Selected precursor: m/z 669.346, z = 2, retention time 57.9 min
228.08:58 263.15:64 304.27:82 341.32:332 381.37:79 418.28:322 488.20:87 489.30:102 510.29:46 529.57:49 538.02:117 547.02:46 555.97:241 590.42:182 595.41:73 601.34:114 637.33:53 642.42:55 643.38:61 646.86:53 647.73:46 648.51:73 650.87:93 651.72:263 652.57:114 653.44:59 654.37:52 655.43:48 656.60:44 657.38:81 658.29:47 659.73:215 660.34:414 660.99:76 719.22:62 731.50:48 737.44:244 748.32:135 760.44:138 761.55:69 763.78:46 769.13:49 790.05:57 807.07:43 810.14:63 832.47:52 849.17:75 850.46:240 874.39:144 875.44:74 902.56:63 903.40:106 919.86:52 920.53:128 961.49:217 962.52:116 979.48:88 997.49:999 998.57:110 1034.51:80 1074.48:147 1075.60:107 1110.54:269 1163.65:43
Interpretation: NLIFLM[Oxidation]TANER
Confidence: secure
Other contenders: none in contention
Chemical formula: C58H96N16O18S; Calculated mass: 1336.6809 Da
Fragment ions: 304.27 y2+ | 418.28 y3+ | 489.30 y4+ | 590.42 y5+ | 737.44 y6+ | 850.46 y7+ | 997.49 y8+ | 1110.54 y9+ | 555.97 y9++ | 228.08 b2+ | 341.32 b3+ | 488.20 b4+ | 601.34 b5+ | 748.32 b6+ | 920.53 b8+ | 1034.51 b9+ | 1163.65 b10+ | 979.48 y8-H2O+ | 731.50 b6-NH3+ | 902.56 b8-H2O+ | 660.34 precursor-H2O++ | 998.57 y8+ iso1

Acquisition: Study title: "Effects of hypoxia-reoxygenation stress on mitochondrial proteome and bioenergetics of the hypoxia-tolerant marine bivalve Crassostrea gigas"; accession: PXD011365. Source species: Magallana gigas. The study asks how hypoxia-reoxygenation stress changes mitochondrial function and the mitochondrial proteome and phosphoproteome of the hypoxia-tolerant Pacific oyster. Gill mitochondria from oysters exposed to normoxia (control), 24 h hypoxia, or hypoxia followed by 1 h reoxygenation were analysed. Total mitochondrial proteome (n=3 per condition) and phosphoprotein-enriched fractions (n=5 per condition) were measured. Conditions of this sample: material: gill mitochondria. Peptides were produced with trypsin as the protease. Fragmentation was done with CID. Fragment tolerance: 0.5 m/z.